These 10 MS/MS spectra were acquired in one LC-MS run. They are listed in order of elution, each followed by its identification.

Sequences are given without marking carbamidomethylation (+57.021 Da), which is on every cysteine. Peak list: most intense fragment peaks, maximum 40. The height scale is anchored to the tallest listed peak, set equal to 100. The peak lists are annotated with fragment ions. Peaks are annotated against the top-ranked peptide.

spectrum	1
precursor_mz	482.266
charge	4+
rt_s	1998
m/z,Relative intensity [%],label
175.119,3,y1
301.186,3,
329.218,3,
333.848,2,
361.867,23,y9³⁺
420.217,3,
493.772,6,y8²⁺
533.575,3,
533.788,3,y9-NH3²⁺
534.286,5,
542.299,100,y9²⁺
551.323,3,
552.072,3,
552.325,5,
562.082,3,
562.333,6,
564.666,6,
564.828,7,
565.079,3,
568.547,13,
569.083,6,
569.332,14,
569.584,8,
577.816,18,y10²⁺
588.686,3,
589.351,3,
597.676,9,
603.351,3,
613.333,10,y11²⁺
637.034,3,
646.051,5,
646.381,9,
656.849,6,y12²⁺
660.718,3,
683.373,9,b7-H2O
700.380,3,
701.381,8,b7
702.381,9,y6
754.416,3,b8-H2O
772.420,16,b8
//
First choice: KPLTSSSAAPQRPISTQ[Deamidated]R
ID confidence: strong, 90%
Mods: deamidation on Q17
Chemical formula: C81H140N26O28
Monoisotopic mass: 1925.0330 Da
Matched intensity: 61%
From protein: Microtubule-associated protein RP/EB family member 1 (MAPRE1, Q15691)

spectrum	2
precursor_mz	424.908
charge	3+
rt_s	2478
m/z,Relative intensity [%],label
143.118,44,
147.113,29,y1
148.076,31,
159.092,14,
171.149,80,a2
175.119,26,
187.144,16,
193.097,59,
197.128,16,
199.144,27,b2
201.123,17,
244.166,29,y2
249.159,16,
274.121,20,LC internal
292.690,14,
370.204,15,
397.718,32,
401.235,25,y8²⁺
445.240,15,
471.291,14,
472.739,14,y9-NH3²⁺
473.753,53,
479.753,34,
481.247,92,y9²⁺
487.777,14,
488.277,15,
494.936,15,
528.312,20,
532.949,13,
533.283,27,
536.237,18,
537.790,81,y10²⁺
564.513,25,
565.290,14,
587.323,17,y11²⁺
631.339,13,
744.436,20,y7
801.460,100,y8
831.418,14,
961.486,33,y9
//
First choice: VVLCGGSSRIPK
ID confidence: very strong, 99%
Mods: only the fixed ones
Chemical formula: C54H97N17O16S
Monoisotopic mass: 1271.7020 Da
Matched intensity: 48%
From protein: Heat shock 70 kDa protein 14 (HSPA14, Q0VDF9)

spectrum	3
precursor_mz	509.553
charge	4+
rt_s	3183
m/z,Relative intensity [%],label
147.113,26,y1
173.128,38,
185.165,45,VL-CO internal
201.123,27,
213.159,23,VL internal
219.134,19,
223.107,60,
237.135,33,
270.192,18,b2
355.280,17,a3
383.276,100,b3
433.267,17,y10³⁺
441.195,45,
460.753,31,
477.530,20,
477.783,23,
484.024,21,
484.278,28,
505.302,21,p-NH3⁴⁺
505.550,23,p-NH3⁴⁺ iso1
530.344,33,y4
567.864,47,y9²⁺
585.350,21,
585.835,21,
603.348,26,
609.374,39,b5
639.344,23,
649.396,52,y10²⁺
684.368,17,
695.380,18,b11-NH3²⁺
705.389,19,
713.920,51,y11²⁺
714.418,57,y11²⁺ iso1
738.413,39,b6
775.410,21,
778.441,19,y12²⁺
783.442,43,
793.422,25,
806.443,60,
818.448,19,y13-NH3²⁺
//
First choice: RLLPEEYHRVLVNIRK
ID confidence: very strong, 99%
Mods: none
Chemical formula: C92H155N29O23
Monoisotopic mass: 2034.1851 Da
Matched intensity: 52%
From protein: RRP12-like protein (RRP12, Q5JTH9)

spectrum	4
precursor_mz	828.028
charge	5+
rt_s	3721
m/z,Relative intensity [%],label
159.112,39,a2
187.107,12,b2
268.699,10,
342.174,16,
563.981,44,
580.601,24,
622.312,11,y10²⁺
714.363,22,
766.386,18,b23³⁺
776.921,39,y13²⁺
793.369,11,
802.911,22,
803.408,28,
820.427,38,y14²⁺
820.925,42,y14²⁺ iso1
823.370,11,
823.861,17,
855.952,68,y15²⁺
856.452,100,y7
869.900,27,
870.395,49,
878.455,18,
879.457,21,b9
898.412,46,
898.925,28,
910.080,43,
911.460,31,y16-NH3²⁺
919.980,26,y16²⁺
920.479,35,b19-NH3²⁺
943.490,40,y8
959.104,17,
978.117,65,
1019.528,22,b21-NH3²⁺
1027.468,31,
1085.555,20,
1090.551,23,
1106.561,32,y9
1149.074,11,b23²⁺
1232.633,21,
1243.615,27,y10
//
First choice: SVLVHAGSQGQSSALLHPSPTNQQASPVIHYSPTNQQLR at M+1
ID confidence: strong, 90%
Mods: none
Chemical formula: C178H284N56O58
Monoisotopic mass: 4134.0995 Da
Matched intensity: 51%
From protein: Nuclear factor of activated T-cells, cytoplasmic 2 (NFATC2, Q13469)

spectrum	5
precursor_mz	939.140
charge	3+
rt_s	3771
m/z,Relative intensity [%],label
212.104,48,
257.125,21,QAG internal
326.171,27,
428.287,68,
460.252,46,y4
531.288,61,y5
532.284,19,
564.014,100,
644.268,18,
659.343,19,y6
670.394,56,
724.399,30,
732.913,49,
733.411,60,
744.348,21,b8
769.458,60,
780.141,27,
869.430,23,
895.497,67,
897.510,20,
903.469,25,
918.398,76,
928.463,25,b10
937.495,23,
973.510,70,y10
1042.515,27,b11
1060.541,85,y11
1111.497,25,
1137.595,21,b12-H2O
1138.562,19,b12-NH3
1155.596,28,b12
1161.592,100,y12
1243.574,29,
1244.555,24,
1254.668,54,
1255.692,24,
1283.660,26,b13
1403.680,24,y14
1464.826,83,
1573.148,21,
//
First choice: VSGLQGSDALNIQQNQTSGGSLQAGQQK at M+1
ID confidence: strong, 90%
Mods: none
Chemical formula: C114H192N38O45
Monoisotopic mass: 2813.3904 Da
Matched intensity: 36%
From protein: Transcription factor Sp1 (SP1, P08047)

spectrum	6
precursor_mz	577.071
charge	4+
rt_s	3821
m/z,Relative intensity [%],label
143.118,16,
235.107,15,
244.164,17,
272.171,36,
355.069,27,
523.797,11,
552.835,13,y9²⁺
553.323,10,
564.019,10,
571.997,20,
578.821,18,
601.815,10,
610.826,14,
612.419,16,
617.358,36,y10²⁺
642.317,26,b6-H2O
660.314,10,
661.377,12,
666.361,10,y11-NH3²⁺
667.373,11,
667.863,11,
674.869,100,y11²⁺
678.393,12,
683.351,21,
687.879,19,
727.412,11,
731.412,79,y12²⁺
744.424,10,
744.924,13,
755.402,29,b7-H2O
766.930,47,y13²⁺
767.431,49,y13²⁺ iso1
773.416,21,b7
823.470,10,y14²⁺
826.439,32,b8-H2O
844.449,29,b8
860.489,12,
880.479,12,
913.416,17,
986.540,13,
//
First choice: ESVRTSLALDESLFRGRQIK
ID confidence: strong, 90%
Mods: none
Chemical formula: C99H169N31O32
Monoisotopic mass: 2304.2550 Da
Matched intensity: 54%
From protein: Polyadenylate-binding protein 2 (PABPN1, Q86U42)

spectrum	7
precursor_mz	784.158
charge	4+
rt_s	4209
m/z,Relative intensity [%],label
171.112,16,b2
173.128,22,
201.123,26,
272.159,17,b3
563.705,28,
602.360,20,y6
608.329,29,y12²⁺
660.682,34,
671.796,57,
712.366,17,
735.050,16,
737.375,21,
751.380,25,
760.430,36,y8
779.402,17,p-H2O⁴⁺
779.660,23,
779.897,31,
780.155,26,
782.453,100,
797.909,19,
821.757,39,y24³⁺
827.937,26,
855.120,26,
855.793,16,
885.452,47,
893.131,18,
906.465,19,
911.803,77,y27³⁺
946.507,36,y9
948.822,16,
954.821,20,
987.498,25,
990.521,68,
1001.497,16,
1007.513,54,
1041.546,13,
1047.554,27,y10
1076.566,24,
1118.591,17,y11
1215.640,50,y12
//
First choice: IGTQGNVNFGGRPQLPGSHPATWSAGGIISR at M+1
ID confidence: strong, 90%
Mods: none
Chemical formula: C137H214N44O41
Monoisotopic mass: 3131.6013 Da
Matched intensity: 31%
From protein: Tyrosine-protein kinase SYK (SYK, P43405)

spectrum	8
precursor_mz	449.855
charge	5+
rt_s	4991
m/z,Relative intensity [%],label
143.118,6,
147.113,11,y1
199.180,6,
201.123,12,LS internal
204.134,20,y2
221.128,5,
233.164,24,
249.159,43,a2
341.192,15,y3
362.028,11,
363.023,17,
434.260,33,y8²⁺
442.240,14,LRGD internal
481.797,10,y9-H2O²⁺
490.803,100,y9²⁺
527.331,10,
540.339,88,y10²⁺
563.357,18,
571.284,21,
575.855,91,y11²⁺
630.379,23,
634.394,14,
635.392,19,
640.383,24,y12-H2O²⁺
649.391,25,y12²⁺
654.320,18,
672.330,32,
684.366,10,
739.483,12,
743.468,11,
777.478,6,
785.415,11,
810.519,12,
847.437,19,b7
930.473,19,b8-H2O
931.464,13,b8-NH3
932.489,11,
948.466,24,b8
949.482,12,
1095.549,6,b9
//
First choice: YILRGDETFAVLSRLVAHGK
ID confidence: strong, 90%
Mods: none
Chemical formula: C102H165N29O28
Monoisotopic mass: 2244.2379 Da
Matched intensity: 65%
From protein: 5'-nucleotidase domain-containing protein 2 (NT5DC2, Q9H857)

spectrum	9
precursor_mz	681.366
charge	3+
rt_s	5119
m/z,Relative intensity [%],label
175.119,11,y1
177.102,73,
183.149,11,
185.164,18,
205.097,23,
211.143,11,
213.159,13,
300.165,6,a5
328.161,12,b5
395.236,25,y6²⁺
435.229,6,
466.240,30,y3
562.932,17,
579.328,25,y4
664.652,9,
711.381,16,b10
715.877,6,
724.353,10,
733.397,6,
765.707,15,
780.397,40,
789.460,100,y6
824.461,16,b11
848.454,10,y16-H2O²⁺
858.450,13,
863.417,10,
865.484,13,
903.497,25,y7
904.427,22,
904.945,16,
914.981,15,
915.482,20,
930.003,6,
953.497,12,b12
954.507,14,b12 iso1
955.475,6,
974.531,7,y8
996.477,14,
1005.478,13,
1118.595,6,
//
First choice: VGGGGVGGGLLENANPLIYQR at M+1
ID confidence: strong, 90%
Mods: none
Chemical formula: C89H145N27O28
Monoisotopic mass: 2040.0752 Da
Matched intensity: 43%
From protein: Cytosolic iron-sulfur assembly component 2B (CIAO2B, Q9Y3D0)

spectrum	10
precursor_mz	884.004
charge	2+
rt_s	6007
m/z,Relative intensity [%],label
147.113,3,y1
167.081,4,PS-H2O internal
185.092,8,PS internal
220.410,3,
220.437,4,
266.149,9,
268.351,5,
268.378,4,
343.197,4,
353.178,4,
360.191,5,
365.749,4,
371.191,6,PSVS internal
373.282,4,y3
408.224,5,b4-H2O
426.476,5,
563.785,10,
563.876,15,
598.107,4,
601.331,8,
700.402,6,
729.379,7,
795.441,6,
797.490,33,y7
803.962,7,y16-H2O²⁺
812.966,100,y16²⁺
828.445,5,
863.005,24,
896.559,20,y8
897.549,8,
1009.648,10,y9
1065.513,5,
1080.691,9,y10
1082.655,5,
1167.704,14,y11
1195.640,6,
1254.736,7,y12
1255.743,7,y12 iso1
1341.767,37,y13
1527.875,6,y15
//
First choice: [Carbamyl]-VPSVSSSALVSSLHLLK
ID confidence: very strong, 99%
Mods: carbamylation on the N-terminus
Chemical formula: C78H135N21O25
Monoisotopic mass: 1765.9938 Da
Matched intensity: 64%
From protein: Coatomer subunit gamma-1 (COPG1, Q9Y678)

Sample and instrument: Organism: Homo sapiens. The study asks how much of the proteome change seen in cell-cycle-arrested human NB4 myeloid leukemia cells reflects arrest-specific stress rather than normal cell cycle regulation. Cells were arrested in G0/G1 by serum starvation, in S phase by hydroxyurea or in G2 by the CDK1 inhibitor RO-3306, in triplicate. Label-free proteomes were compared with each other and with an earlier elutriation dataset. Experimental condition: strain: NB4; material: cells; medium: RPMI-1640; method: label-free nanoLC-MS/MS, Q Exactive, Top10 HCD. The digest was prepared with trypsin. The data were collected using HCD fragmentation.